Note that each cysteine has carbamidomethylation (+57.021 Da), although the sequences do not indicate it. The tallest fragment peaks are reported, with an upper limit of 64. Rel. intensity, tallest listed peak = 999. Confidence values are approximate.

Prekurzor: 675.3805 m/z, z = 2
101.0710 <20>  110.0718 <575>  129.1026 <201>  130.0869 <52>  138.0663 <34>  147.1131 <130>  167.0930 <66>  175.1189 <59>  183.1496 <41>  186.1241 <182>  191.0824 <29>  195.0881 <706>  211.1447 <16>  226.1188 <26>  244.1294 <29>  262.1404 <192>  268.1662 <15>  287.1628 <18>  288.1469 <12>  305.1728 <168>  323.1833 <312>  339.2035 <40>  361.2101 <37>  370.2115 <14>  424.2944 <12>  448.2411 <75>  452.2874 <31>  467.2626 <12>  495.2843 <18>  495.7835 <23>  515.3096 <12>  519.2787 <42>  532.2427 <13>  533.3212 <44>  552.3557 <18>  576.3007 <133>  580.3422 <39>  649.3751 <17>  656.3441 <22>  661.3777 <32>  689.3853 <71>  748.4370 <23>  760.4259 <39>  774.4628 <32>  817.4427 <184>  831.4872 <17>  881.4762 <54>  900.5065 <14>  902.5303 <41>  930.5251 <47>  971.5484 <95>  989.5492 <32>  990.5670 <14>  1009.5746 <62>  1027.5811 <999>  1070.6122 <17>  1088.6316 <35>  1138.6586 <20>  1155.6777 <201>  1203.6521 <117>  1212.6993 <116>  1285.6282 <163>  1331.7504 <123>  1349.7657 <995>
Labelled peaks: Imm-H 110.0718, y1-H2O 129.1026, y1-NH3 130.0869, y1 147.1131, a2 167.0930, int PI-CO 183.1496, int GK 186.1241, b2 195.0881, int PI 211.1447, y2-H2O 244.1294, y2 262.1404, int PIG 268.1662, b3-H2O 305.1728, b3 323.1833, int PIGA 339.2035, y3 361.2101, y4 448.2411, int PIGAL 452.2874, b11 2+ 495.2843, b5-H2O 515.3096, y5 519.2787, b5 533.3212, y6 576.3007, b7 661.3777, y7 689.3853, y8 760.4259, b8 774.4628, y9 817.4427, b9 831.4872, b10 902.5303, y10 930.5251, b11-H2O 971.5484, b11 989.5492, y11-H2O 1009.5746, y11 1027.5811, b12-H2O 1070.6122, b12 1088.6316, y12-NH3 1138.6586, y12 1155.6777, b13 1203.6521, y13 1212.6993, p 1349.7657
Peptide call: HGKPIGALGASVDK (99%)
Theoretical neutral mass: 1348.7463 Da
Explained intensity: 89%
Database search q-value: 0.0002
From protein: Catalase (katE, A0ABY3ZCM1)
Location: 627-640
Residues whose order the peaks leave open: none

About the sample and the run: Species of origin: Streptomyces rimosus subsp. rimosus. Enzyme: trypsin. The spectra were recorded on Q Exactive HF. Note that fragments of known charge are reported as if singly charged.